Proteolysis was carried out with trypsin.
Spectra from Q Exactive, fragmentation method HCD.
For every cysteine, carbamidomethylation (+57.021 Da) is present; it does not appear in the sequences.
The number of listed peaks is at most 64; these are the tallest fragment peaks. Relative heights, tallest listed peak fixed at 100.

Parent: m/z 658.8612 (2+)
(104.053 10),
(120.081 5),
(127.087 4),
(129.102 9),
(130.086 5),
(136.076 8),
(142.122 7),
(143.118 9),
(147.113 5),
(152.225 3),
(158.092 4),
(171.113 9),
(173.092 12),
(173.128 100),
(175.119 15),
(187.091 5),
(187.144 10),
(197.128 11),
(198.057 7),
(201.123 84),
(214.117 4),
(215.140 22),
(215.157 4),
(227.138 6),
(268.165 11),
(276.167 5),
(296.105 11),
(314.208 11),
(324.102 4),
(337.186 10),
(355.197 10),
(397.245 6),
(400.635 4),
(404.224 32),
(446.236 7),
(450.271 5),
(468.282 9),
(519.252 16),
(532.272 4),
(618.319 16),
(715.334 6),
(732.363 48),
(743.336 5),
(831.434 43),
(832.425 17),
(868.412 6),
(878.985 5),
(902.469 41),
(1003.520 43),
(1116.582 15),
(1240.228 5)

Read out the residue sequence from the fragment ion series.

For the precursor at m/z 658.8612 in charge state 2+, the neutral mass is 1315.708 Da.

y ladder, starting at 19.018 for water plus a proton, read from the C-terminus:
y1 175.119: +156.101 = R
y2 276.167: +101.048 = T
y3 404.224: +128.057 = Q
y4 519.252: +115.028 = D
y5 618.319: +99.067 = V
y6 732.363: +114.044 = N
y7 831.434: +99.071 = V
y8 902.469: +71.035 = A
y9 1003.520: +101.051 = T
From the last y ion to the whole peptide (MH+): 313.20 = residues left unassigned

b ladder, read from the N-terminal end, beginning with a proton (1.007):
b2 201.123: +200.116 = a gap that could be L/I + S, or T + V
b3 314.208: +113.085 = L/I

These singly charged ions give only part of the sequence: {200.116}LTAVNVDQTR. Leu and Ile weigh the same, so both are written L.

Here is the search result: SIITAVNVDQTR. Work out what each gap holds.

- SI: calculated 200.116, observed 200.116
Peptide mass: 1315.710 Da (calculated).

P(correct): 0.99
Ion assignments:
m/z 175.119: y1
m/z 276.167: y2
m/z 404.224: y3
m/z 519.252: y4
m/z 618.319: y5
m/z 732.363: y6
m/z 831.434: y7
m/z 902.469: y8
m/z 1003.520: y9
m/z 201.123: b2
m/z 314.208: b3
m/z 158.092: y1-NH3
m/z 715.334: y6-NH3
m/z 397.245: b4-H2O
m/z 468.282: b5-H2O
m/z 173.128: a2
m/z 143.118: AV-CO internal
m/z 171.113: AV internal
m/z 173.092: TA internal
m/z 187.144: IT-CO internal
m/z 197.128: IT-H2O internal
m/z 214.117: VN internal
m/z 215.140: IT internal